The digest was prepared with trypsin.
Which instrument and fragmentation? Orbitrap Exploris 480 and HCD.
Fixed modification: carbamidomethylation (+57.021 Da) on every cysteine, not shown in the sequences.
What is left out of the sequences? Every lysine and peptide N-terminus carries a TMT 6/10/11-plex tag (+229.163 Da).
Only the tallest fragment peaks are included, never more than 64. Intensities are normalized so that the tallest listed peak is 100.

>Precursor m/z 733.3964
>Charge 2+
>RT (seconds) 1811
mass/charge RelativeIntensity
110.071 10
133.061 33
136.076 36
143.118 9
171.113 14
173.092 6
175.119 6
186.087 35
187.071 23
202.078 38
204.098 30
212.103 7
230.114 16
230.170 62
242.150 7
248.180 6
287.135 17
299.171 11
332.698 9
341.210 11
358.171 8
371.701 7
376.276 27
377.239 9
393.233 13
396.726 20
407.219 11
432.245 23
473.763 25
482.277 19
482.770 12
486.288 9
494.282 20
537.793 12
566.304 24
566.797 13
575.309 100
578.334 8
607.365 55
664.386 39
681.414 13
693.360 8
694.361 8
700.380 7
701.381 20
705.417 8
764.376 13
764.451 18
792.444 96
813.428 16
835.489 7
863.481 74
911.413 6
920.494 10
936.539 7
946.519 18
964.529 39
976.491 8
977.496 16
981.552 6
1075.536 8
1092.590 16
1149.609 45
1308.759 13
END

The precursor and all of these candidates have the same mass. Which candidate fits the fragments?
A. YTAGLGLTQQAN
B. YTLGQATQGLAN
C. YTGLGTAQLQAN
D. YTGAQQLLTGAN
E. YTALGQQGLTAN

Option B, YTLGQATQGLAN. Number of matched b and y ions: 5 for A, 11 for B, 5 for C, 4 for D and 5 for E.

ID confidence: confident
Fragment annotation: {"133.06": "y1", "204.10": "y2", "393.23": "b1", "494.28": "b2", "607.37": "b3", "664.39": "b4", "792.44": "b5", "863.48": "b6", "964.53": "b7", "1092.59": "b8", "1149.61": "b9", "186.09": "y2-H2O", "187.07": "y2-NH3", "299.17": "y3-H2O", "946.52": "b7-H2O", "764.45": "a5", "835.49": "a6", "936.54": "a7", "143.12": "LG-CO internal", "171.11": "LG internal", "173.09": "AT internal", "212.10": "TQ-H2O internal", "230.11": "TQ internal", "242.15": "GLA internal", "287.14": "TQG internal", "358.17": "GQAT internal", "136.08": "imm(Y)", "230.17": "cleaved tag"}